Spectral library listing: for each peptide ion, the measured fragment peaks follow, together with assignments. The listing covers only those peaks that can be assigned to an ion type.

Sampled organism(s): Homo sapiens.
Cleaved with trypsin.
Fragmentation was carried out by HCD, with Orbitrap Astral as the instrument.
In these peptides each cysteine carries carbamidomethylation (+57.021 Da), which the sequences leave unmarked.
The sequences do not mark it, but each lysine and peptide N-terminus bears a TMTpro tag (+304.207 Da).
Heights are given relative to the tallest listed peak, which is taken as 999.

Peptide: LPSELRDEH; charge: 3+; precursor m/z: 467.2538
110.071	999	immonium H
156.076	623	y1
267.108	172	y2-H2O
285.118	69	y2
305.215	244	cleaved tag
335.169	108	y5²⁺
385.219	66	internal-LRD
390.305	208	a1
400.145	72	y3
418.299	972	b1
443.204	59	y7²⁺
461.250	74	precursor-H2O³⁺
486.266	104	internal-SELR
491.730	157	y8²⁺
556.248	74	y4
558.324	170	b7²⁺
622.844	219	b8²⁺
669.328	181	y5
698.344	88	internal-PSELRD
731.424	77	b4
798.374	116	y6
885.405	144	y7
982.455	709	y8
Estimated confidence: 99%

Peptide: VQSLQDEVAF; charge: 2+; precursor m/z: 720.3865
120.080	93	immonium F
166.086	116	y1
219.112	112	y2-H2O
237.124	91	y2
305.213	151	cleaved tag
329.180	106	internal-QSL
532.340	229	b2
601.367	134	b3-H2O
619.373	999	b3
732.457	672	b4
975.540	254	b6
1104.581	360	b7
Estimated confidence: 99%

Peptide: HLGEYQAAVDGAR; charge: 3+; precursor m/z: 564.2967
110.071	110	immonium H
136.075	402	immonium Y
158.092	96	y1-NH3
175.118	202	y1
221.639	300	b1²⁺
278.181	110	b2²⁺
286.150	61	y3-NH3
292.129	59	internal-YQ
303.176	809	y3
305.213	181	cleaved tag
306.692	367	b3²⁺
371.214	635	b4²⁺
385.201	71	y8-H2O²⁺
401.182	69	y4-NH3
414.279	156	a1
418.204	112	y4
442.272	999	b1
516.772	116	b6²⁺
527.361	53	a2
552.293	136	b7²⁺
555.358	88	b2
588.307	431	y6
612.377	141	b3
659.346	641	y7
713.429	48	a4
741.418	220	b4
770.375	171	y8-NH3
787.401	234	y8
876.489	66	a5
904.481	70	b5
950.466	133	y9
1136.537	215	y11
Estimated confidence: 99%